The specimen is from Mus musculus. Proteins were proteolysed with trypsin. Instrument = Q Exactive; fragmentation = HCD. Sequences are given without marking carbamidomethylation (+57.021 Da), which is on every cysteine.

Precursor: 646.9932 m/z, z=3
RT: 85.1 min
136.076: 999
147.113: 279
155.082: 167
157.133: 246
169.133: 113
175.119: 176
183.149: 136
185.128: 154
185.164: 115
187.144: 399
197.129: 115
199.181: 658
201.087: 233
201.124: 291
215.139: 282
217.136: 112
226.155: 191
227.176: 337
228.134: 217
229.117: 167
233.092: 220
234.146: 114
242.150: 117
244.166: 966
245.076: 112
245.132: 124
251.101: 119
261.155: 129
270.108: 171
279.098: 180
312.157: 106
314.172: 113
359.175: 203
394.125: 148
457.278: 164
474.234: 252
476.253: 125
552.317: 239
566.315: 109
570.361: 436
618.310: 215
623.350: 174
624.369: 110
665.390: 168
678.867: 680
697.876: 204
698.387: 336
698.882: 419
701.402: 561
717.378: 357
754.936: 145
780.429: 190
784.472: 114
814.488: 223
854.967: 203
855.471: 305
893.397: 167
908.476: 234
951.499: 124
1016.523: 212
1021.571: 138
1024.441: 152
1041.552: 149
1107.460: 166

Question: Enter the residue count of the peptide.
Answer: Peptide length = 16 residues.

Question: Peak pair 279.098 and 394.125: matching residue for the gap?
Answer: The gap is 115.027, which matches aspartate (D), residue mass 115.027.

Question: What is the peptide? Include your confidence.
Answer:
1. YDDLKEEMTLMLNVPK [confident, 99%]

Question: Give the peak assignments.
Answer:
136.08  Imm-Y
244.17  y2
701.40  y6
570.36  y5
147.11  y1
814.49  y7
359.18  internal MLN
226.16  y2-H2O
279.10  b2
893.40  b7
1107.46  b9-H2O
457.28  y4
394.13  b3
251.10  a2

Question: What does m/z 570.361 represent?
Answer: m/z 570.361 is y5: the last 5 residues (LNVPK), charge 1+.

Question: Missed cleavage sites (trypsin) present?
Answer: Cleavage did not occur after K5; the total is 1.

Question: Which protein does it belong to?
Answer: Unconventional myosin-Va (Myo5a, Q99104), residues 1092 to 1107.